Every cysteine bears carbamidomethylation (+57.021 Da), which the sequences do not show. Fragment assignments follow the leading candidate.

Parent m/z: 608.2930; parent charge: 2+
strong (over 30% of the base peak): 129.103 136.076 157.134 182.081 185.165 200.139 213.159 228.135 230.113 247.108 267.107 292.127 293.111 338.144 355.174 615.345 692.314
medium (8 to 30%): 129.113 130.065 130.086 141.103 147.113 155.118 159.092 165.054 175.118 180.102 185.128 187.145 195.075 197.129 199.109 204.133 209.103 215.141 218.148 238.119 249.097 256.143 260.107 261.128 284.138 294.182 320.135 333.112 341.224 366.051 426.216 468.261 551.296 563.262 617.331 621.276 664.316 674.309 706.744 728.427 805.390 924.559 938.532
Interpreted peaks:
182.081 → y1
267.107 → b2
338.144 → b3
621.276 → b5
692.314 → b6
805.390 → b7
292.127 → y2-H2O
293.111 → y2-NH3
249.097 → b2-H2O
320.135 → b3-H2O
674.309 → b6-H2O
664.316 → a6
355.174 → int(APW)
468.261 → int(PWAL)
136.076 → immonium Y
159.092 → immonium W
Possible identities:
  EHAPWALTQY	very strong
Theoretical neutral mass: 1214.5720 Da; Intensity explained: 40%; Bonds covered: 6 of 9; Protein: 3-isopropylmalate dehydratase small subunit (leuD, Q1LKH6); Location: 93-102

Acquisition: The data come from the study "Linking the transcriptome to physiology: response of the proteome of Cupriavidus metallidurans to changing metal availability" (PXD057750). Taxon: Cupriavidus metallidurans CH34. Experimental condition: medium: Tris-buffered mineral salt medium with sodium gluconate. The protease used was trypsin. Instrument: Orbitrap Exploris 480 (fragmentation by HCD).